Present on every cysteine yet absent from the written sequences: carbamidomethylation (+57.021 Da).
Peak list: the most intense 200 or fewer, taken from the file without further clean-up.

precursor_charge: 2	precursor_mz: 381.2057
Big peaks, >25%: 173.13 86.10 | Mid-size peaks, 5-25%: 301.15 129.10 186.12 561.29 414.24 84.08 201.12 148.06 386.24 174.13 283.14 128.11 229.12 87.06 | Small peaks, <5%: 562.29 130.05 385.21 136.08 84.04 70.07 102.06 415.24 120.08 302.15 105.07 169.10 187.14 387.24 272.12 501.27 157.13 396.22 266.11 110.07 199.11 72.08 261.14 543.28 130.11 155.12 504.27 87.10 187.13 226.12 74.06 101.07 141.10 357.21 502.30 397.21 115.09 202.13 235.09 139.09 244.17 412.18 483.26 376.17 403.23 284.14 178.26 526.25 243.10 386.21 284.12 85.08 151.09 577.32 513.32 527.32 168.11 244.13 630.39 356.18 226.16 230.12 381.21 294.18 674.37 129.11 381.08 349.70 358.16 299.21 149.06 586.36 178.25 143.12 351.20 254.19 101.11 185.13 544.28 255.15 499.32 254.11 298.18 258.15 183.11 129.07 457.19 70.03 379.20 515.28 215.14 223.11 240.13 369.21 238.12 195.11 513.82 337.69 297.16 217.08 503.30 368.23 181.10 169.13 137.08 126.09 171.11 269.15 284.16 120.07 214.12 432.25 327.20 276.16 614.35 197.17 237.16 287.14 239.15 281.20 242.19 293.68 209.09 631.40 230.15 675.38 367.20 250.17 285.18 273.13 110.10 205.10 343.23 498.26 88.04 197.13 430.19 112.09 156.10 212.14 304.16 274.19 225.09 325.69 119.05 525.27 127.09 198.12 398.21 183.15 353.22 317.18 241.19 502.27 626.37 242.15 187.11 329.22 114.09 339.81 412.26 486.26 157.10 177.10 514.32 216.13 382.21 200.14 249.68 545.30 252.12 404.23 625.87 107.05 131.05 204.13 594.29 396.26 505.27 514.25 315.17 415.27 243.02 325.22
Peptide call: SIGKDIE
Estimated confidence: confident, 99%
Precursor error: +0.2 ppm | Share of listed intensity explained: 70% | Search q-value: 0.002 | Source protein: Small ribosomal subunit protein eS1 (RPS3A, P61247) | Location: 192-198 | Taxon: Homo sapiens | Measured neutral mass: 760.397 Da | Cleavage: one end was not made by the enzyme
Annotation:
148.06	y1
261.14	y2
376.17	y3
504.27	y4
561.29	y5
674.37	y6
337.69	y6(2+)
201.12	b2
258.15	b3
386.24	b4
501.27	b5
614.35	b6
130.05	y1-H2O
358.16	y3-H2O
486.26	y4-H2O
543.28	y5-H2O
183.11	b2-H2O
240.13	b3-H2O
368.23	b4-H2O
369.21	b4-NH3
483.26	b5-H2O
173.13	a2
230.15	a3
586.36	a6
143.12	int(IG-CO)
171.11	int(IG)
186.12	int(GK)
216.13	int(KD-CO)
229.12	int(DI)
244.13	int(KD)
299.21	int(IGK)
301.15	int(GKD)
357.21	int(KDI)
414.24	int(IGKD)
84.04	E-H2O immonium
84.08	K-NH3 immonium
86.10	L/I immonium
88.04	D immonium
101.11	K immonium
102.06	E immonium
85.08	K-NH3 immonium M+1
87.10	L/I immonium M+1
131.05	y1-H2O M+1
149.06	y1 M+1
174.13	a2 M+1
187.13	int(GK) M+1
202.13	b2 M+1
230.12	int(DI) M+1
302.15	int(GKD) M+1
387.24	b4 M+1
415.24	int(IGKD) M+1
502.27	b5 M+1
505.27	y4 M+1
544.28	y5-H2O M+1
562.29	y5 M+1
675.38	y6 M+1

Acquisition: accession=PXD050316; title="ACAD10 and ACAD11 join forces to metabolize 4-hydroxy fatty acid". Organism of origin: Homo sapiens. The proteins underwent Glu-C digestion. Run on Orbitrap Fusion Lumos, fragmented with HCD.